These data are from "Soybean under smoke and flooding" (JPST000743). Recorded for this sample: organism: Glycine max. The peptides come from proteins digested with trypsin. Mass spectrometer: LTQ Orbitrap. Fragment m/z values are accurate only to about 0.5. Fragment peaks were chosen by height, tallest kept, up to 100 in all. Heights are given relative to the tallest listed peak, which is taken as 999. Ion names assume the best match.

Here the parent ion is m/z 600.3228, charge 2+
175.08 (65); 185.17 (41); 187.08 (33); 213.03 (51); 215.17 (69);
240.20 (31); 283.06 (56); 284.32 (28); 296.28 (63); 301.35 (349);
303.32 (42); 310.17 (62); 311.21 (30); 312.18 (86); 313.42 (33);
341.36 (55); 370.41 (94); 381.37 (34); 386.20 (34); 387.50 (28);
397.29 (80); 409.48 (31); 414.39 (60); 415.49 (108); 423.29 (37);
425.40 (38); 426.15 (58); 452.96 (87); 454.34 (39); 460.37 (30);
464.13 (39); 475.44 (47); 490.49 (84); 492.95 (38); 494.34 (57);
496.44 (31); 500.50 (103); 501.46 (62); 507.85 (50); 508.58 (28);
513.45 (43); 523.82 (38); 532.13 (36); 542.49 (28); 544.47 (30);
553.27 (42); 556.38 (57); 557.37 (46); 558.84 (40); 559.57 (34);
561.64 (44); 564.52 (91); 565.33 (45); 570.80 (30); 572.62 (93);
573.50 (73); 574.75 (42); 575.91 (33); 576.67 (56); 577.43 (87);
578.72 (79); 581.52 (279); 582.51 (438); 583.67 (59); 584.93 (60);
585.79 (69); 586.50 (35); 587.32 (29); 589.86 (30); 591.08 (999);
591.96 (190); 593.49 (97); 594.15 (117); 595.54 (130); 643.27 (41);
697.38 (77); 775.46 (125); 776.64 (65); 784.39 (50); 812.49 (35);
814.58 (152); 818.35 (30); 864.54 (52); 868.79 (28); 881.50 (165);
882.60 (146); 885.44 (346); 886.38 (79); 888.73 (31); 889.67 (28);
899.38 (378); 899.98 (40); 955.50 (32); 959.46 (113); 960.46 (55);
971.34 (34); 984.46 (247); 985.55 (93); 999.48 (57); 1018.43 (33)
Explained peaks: precursor-H2O++ 591.08, b10 899.38, y3 301.35, y10 885.44, b10-H2O 881.50, y9 814.58, a5 415.49, y11++ 500.50, y8-H2O++ 370.41, y6 572.62, y4-NH3 397.29, y10 isotope 886.38, y4 414.39, b5-H2O 425.40, b4 386.20, y3-NH3 284.32
Possible sequences:
1) SLNAGNAASLPGK	0.99
Mods: none | Formula: C50H86N16O18 | Monoisotopic mass: 1198.6306 Da | Explained intensity: 36% | Bonds covered: 6 of 12 | Termini: one end was not made by the enzyme | Order not shown by the fragments: S1-L2, G5-A7, A8-S9, P11-K13